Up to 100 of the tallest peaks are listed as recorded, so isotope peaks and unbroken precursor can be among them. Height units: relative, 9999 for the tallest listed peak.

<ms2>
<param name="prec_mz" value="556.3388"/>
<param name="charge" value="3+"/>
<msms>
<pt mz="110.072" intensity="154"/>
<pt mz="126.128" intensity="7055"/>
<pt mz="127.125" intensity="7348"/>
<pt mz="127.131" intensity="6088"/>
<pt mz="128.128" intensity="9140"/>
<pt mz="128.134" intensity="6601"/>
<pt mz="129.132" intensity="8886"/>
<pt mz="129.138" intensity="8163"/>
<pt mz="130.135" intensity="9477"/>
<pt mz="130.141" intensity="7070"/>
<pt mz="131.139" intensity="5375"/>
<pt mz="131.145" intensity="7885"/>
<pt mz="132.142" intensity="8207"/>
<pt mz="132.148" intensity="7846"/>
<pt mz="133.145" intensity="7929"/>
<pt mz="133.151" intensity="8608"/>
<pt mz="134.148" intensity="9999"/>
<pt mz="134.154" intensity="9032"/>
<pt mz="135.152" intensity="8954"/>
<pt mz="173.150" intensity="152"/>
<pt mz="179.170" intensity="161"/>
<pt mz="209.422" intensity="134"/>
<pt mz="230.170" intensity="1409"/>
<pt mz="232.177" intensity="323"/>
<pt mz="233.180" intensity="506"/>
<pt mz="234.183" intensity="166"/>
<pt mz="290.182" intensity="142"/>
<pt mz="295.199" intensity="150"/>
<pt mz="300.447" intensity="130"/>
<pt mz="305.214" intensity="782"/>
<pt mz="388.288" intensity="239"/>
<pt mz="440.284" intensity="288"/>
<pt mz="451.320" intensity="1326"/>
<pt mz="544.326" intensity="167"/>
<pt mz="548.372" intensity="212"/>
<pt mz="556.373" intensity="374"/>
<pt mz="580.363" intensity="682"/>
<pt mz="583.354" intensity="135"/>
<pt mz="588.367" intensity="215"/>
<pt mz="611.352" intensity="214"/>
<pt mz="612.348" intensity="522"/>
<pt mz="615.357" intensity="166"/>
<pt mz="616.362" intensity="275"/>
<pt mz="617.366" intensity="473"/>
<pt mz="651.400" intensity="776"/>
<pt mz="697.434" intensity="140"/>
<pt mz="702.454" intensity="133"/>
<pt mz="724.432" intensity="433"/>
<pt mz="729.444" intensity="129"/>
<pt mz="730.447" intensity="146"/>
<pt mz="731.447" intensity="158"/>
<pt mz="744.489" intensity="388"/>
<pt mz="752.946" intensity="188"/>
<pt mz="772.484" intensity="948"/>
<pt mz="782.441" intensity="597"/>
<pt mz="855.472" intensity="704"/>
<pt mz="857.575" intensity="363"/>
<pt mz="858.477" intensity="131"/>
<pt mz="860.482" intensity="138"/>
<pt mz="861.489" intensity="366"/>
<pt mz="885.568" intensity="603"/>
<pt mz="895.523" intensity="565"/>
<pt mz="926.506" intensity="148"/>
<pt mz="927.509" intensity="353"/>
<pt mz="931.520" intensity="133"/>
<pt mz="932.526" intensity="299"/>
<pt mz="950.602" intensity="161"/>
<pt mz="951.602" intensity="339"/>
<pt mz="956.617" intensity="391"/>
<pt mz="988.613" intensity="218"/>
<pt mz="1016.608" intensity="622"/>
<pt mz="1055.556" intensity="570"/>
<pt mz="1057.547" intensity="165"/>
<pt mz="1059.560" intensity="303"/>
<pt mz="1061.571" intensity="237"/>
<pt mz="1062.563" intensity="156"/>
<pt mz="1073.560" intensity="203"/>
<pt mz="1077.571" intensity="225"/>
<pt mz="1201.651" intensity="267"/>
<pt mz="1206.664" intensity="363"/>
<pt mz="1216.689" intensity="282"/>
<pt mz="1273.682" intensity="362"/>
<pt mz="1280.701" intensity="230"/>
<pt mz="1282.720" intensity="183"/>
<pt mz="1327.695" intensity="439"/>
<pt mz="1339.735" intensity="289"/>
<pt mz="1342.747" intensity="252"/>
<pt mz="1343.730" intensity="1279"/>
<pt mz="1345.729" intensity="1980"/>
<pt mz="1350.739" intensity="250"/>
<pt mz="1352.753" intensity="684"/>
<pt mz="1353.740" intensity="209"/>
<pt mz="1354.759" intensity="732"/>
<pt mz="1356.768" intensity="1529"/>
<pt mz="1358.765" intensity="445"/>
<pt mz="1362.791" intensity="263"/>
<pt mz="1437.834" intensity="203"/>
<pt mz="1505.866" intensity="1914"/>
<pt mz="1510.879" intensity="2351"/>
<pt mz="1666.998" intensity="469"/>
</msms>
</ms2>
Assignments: 451.32 y1 +K(tmtpro), 580.36 y2 +E, 651.40 y3 +A, 1016.61 b6, 544.33 b7^2 +A, 1216.69 b8 +E, 988.61 a6, 1667.00 precursor, 305.21 cleaved tag, 126.13 tag reporter, 127.13 tag reporter, 127.13 tag reporter, 128.13 tag reporter, 128.13 tag reporter, 129.13 tag reporter, 129.14 tag reporter, 130.14 tag reporter, 130.14 tag reporter, 131.14 tag reporter, 131.15 tag reporter, 132.14 tag reporter, 132.15 tag reporter, 133.15 tag reporter, 133.15 tag reporter, 134.15 tag reporter, 134.15 tag reporter, 135.15 tag reporter
First choice: (tmtpro)-LERLAEAEK(tmtpro) (fairly high, 85%) or other (very low, 15%)
Formula: C61[13C]14H129N15[15N]4O22 | Theoretical neutral mass: 1665.9911 Da | Precursor error: +2.1 ppm | Share of listed intensity explained: 83% | Bond coverage: 3 of 8 | Protein match: Flotillin-1 (FLOT1, O75955) | Residues: 294-302 | Taxon: Homo sapiens | Neutral mass: 1665.995 Da

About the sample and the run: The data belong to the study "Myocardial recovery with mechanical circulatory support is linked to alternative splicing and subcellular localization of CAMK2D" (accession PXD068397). The sample was prepared from Homo sapiens. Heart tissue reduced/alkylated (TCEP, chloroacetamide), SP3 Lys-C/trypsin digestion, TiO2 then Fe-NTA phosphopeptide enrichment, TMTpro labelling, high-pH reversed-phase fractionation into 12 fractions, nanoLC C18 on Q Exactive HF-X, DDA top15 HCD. Protein cleavage by trypsin. Instrument = Q Exactive HF-X. Where isotope peaks gave a fragment's charge, it was converted to its singly charged m/z.